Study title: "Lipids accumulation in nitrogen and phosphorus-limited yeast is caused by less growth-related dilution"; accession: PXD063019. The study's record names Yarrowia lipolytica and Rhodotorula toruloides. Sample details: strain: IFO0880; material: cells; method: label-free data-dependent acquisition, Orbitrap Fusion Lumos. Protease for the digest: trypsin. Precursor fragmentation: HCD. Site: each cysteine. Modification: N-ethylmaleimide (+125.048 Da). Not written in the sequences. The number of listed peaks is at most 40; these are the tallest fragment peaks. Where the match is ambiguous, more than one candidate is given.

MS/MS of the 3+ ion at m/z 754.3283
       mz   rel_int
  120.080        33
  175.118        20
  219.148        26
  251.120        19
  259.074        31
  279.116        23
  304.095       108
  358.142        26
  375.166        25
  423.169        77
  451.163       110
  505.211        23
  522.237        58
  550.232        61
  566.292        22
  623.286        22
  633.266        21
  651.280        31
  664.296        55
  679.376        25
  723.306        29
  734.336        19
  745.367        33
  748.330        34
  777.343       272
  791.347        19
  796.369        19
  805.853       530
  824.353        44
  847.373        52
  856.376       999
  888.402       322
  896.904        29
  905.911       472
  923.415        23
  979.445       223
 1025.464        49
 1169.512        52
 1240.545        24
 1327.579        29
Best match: N(+0.98)GMFVTGPESAGSHPGPACYR (high, 95%)
PTMs: deamidation on N1
Chemical formula: C97H141N27O32S2
Intensity explained: 92%
Cleavages seen: 12 of 20
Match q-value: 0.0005
Precursor neutral mass: 2259.963 Da
Order taken from the database: N1-M3, P8-E9, G12-S13, G16-Y20
Interpreted peaks: 856.376 y16^2+, 805.853 y15^2+, 905.911 y17^2+, 888.402 y7, 777.343 y14^2+, 979.445 y18^2+, 451.163 b4, 304.095 b3, 423.169 a4, 550.232 b5, 522.237 a5, 664.296 y12^2+, 847.373 y16-H2O^2+, 1169.512 y10, 1025.464 y8, 748.330 parent-H2O^3+, 120.080 immonium F, 651.280 b6, 1327.579 y12, 896.904 y17-H2O^2+, 1240.545 y11, 279.116 int. MF, 623.286 a6, 633.266 b6-H2O, 175.118 y1, 791.347 y6, 251.120 int. MF-CO